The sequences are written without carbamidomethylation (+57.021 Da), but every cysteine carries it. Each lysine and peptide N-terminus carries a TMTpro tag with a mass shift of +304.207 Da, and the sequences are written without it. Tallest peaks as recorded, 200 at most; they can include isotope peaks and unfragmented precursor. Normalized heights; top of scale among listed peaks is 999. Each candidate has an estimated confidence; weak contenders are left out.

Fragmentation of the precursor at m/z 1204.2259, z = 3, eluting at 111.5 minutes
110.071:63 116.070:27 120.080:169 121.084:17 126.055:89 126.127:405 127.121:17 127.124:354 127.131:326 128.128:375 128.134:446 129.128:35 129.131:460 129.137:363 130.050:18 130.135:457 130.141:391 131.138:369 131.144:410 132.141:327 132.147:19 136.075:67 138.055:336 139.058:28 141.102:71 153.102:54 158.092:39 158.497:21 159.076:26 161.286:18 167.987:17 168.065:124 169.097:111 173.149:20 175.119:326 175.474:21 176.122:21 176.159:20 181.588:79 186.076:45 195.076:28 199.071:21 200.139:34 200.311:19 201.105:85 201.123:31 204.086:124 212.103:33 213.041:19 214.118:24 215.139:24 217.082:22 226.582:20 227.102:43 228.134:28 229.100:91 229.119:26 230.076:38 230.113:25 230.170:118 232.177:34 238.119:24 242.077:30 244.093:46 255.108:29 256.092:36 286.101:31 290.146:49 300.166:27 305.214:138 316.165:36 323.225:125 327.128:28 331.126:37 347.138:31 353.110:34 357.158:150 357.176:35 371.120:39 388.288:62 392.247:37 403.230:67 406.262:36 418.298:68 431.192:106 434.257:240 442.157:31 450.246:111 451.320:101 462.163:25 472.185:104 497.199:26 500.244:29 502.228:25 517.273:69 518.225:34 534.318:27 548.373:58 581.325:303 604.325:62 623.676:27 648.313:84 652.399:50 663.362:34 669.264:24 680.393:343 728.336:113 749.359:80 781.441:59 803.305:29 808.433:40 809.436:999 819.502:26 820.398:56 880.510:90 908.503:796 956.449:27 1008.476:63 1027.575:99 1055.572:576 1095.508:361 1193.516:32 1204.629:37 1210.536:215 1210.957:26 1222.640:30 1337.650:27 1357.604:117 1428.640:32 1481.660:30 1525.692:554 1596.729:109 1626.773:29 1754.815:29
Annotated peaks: F immonium (120.080); F immonium M+1 (121.084); reporter (126.127); reporter (127.121); reporter (127.124); reporter (127.131); reporter (128.128); reporter (128.134); reporter (129.128); reporter (129.131); reporter (129.137); reporter (130.135); reporter (130.141); reporter (131.138); reporter (131.144); reporter (132.141); reporter (132.147); internal AP-CO (141.102); y1-NH3 (158.092); internal GT (159.076); internal AP (169.097); y1 (175.119); y1 M+1 (176.122); internal NL-CO (200.139); internal PM-CO (201.105); internal VE-CO (201.123); internal GTA-H2O (212.103); internal NL (228.134); internal PM (229.100); internal VE (229.119); internal GTA (230.113); internal QD (244.093); y2 (290.146); cleaved tag (305.214); internal PAF (316.165); internal QDS (331.126); internal TMN (347.138); internal PMQ (357.158); y3 (403.230); a1 (406.262); internal PAFD (431.192); b1 (434.257); internal MQDS (462.163); internal PMQD (472.185); y4-NH3 (500.244); y4 (517.273); internal PAFDS (518.225); b2 (581.325); y5 (648.313); a3 (652.399); b3 (680.393); y6 (749.359); a4 (781.441); b4 (809.436); y7 (820.398); a5 (880.510); b5 (908.503); y9 (1008.476); a6 (1027.575); b6 (1055.572); y10 (1095.508); y11-NH3 (1193.516); y11 (1210.536); y12 (1357.604); y13 (1428.640); y14 (1525.692); y15 (1596.729)
Candidate: EFVEVFPMQDSGADGTAPAFDSSTATMNLDR
Posterior probability: 0.99
Molecular formula: C149[13C]7H237N37[15N]2O55S2
Monoisotopic mass: 3609.6564 Da
Precursor mass error: -0.2 ppm
Intensity explained: 79%
Bonds covered: 20 of 30
Species: Mus musculus
Precursor neutral mass: 3609.656 Da
Order taken from the database: P7-T16, S23-T24

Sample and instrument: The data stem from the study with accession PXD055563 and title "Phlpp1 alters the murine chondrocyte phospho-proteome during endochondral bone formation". The sample originates from Mus musculus. Experimental condition: material: chondrocytes; extract: total protein (unenriched); fraction: 07. Proteins were cut into peptides with trypsin. The peptides were measured on Orbitrap Fusion Lumos.